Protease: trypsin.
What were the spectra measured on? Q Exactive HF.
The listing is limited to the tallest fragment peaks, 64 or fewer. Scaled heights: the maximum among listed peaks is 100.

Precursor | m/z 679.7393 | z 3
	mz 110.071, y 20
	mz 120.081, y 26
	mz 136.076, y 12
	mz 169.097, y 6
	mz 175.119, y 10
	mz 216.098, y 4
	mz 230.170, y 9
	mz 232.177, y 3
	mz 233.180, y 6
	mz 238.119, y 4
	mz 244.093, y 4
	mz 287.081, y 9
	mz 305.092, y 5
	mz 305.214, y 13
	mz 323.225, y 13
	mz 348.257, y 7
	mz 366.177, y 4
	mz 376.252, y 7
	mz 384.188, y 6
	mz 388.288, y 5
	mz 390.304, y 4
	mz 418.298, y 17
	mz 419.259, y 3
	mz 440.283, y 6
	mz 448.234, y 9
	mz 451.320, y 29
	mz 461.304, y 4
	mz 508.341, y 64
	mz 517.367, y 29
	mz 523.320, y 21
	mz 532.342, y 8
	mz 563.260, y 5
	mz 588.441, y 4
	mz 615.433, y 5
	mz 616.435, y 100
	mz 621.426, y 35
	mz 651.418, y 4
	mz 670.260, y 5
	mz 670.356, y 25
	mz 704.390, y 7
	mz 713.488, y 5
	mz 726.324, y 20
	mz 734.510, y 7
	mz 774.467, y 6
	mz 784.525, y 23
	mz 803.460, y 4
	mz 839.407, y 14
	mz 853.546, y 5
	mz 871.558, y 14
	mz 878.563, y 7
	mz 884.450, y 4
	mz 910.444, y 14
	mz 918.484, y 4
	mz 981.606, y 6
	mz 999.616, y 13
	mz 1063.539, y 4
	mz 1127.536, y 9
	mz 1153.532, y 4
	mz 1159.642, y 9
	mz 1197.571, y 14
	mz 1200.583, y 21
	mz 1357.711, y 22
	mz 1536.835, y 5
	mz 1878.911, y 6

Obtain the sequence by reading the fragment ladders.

For the precursor at m/z 679.7393 in charge state 3+, the neutral mass is 2036.196 Da.

The y-ion series, read from the C-terminus, with a start of 19.018 (water plus a proton):
y1 451.320: +432.302 = K(+304.21)
y2 508.341: +57.021 = G
y3 621.426: +113.085 = L/I
y4 734.510: +113.084 = L/I
y6 878.563: +144.053 = a gap that fits G + S (order open)
Going from the last y ion to the whole peptide (MH+): 1158.64 = a stretch that the mass alone does not identify

The b ladder begins at 1.007 (a proton) and is read from the N-terminus:
b1 418.298: +417.291 = L/I with the terminal +304.21
b2 517.367: +99.069 = V
b3 616.435: +99.068 = V
b4 713.488: +97.053 = P
b5 784.525: +71.037 = A
b6 871.558: +87.033 = S
b7 999.616: +128.058 = Q
b8 1159.642: +160.026 = C(+57.02)

What the steps support is (+304.21)-LVVPASQC(+57.02)(144.053 Da)LLGK(+304.21); they leave the rest open. Read L as L or I.

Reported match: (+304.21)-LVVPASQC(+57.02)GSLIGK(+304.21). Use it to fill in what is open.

GS weighs 144.053, for the gap of 144.053.
Total: 2036.195 Da calculated, 2036.196 Da from the precursor.

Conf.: high, 99%
Fragment annotation: 451.320 [y1]; 508.341 [y2]; 621.426 [y3]; 734.510 [y4]; 878.563 [y6]; 418.298 [b1]; 517.367 [b2]; 616.435 [b3]; 713.488 [b4]; 784.525 [b5]; 871.558 [b6]; 999.616 [b7]; 1159.642 [b8]; 853.546 [b6-H2O]; 981.606 [b7-H2O]; 390.304 [a1]; 588.441 [a3]; 169.097 [int PA]; 216.098 [int SQ]; 287.081 [int C(+57.02)GS-H2O]; 305.092 [int C(+57.02)GS]; 384.188 [int PASQ]; 305.214 [intact tag]